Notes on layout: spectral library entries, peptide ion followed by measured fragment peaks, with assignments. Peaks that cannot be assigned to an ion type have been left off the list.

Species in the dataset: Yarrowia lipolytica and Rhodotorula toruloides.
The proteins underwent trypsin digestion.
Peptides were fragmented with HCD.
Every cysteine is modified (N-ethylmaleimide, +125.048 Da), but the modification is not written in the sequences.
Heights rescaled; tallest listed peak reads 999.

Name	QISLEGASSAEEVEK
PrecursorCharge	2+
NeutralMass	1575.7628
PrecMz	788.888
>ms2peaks
147.111[72] [y1];214.153[504] [a2];242.147[201] [b2];311.171[90] [b3-18];312.153[164] [b3-17];329.180[215] [b3];375.222[111] [y3];504.263[110] [y4]
779.874[894] [prec-18^2];791.376[165] [y7];878.398[312] [y8];949.450[135] [y9];1006.454[999] [y10];1117.478[86] [y11-18];1135.495[446] [y11];1248.585[179] [y12]
1335.611[739] [y13]
Reliability: firm

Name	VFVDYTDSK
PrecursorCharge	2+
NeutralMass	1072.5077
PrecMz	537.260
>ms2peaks
120.081[374] [imm(F)];129.102[176] [y1-18];130.086[115] [y1-17];136.075[189] [imm(Y)];147.113[292] [y1];219.149[854] [a2];234.145[150] [y2];247.144[527] [b2]
450.219[66] [y4];613.286[194] [y5];728.314[423] [y6];827.381[999] [y7];974.454[290] [y8]
Reliability: firm

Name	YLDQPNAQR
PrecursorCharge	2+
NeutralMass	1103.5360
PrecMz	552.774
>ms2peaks
136.075[444] [imm(Y)];175.119[123] [y1];249.159[598] [a2];277.154[267] [b2];585.312[702] [y5];696.340[167] [y6-17];713.372[340] [y6];811.373[124] [y7-17]
828.401[999] [y7]
Reliability: firm

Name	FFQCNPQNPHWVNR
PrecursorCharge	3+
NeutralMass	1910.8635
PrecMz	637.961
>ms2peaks
110.071[58] [imm(H)];120.080[847] [imm(F)];175.118[112] [y1];212.102[84] [internal NP];226.118[126] [internal PQ];267.148[825] [a2];276.133[106] [internal FQ];289.161[67] [y2]
295.143[163] [b2];340.161[119] [internal NPQ];343.105[81] [internal CN];356.188[81] [y5^2];388.229[85] [y3];404.714[122] [y6^2];423.200[68] [b3];461.738[56] [y7^2]
471.167[63] [internal QCN];525.768[37] [y8^2];539.916[127] [y12^3];574.294[999] [y9^2];588.937[115] [y13^3];622.798[53] [y10-17^2];631.312[225] [y10^2];711.363[80] [y5]
736.828[109] [y11-17^2];745.340[576] [y11^2];800.858[578] [y12-17^2];808.420[582] [y6];809.374[432] [y12^2];874.397[44] [y13-17^2];882.902[156] [y13^2];922.463[274] [y7]
1050.512[68] [y8];1147.575[236] [y9];1261.613[57] [y10]
Reliability: firm

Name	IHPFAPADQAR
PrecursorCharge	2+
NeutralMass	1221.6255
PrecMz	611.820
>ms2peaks
110.071[225] [imm(H)];175.119[23] [y1];217.134[26] [internal PF-28];223.155[80] [a2];245.128[25] [internal PF];251.150[417] [b2];316.165[42] [internal PFA];374.214[57] [y3]
486.749[61] [y9^2];546.273[61] [y10-18^2];555.279[44] [y10^2];566.307[15] [b5];657.332[93] [y6];728.368[55] [y7];875.433[51] [y8];955.459[18] [y9-17]
972.486[999] [y9]
Reliability: firm